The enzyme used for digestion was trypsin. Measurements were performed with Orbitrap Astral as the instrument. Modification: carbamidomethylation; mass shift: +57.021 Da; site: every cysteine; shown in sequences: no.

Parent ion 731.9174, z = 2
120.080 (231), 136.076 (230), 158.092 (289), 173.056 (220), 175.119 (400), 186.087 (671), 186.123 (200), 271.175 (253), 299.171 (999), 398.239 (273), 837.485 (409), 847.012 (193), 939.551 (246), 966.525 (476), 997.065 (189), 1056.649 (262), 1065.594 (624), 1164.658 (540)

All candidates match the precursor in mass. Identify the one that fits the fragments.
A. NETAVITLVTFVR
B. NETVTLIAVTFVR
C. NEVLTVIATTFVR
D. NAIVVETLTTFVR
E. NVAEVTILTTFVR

D - NAIVVETLTTFVR. Matched b and y ions by option: 1 for A, 1 for B, 1 for C, 8 for D and 1 for E.

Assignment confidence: secure
Matched peaks: 120.080 (imm. F), 158.092 (a2), 175.119 (y1), 186.087 (b2), 271.175 (a3), 299.171 (b3), 398.239 (b4), 837.485 (y7), 966.525 (y8), 1065.594 (y9), 1164.658 (y10)